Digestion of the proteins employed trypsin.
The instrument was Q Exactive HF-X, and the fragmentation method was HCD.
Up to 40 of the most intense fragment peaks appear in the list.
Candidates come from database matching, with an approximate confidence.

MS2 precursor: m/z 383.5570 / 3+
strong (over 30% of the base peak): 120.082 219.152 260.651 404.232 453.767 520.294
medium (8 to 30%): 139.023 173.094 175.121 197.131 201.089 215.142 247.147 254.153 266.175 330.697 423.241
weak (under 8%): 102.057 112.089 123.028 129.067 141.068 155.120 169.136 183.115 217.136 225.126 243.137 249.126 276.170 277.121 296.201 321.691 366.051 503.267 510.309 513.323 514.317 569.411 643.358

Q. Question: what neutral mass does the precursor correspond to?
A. Neutral mass: 1147.649 Da; formula: (m/z − 1.00728) × 3.

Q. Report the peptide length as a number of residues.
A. The peptide is 9 residues long.

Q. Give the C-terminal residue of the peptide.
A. Arginine, i.e. R.

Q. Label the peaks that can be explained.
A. y(1) (175.121); y(4)++ (266.175); y(5)++ (330.697); y(6)++ (404.232); y(7)++ (453.767); y(8)++ (510.309); b(2) (243.137); y(4)-NH3 (514.317); y(5)-NH3 (643.358); y(5)-H2O++ (321.691); b(2)-H2O (225.126); a(1) (102.057); a(2) (215.142); VF-CO internal (219.152); VF internal (247.147); FE-CO internal (249.126); FE internal (277.121); imm. R-NH3 (112.089); imm. F (120.082)

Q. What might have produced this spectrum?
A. ELVFESLRR (confidence 99%)

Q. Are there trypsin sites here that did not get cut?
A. The chain stayed uncut after R8, which makes 1.

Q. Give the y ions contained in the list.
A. y1, y4, y5, y6, y7 and y8.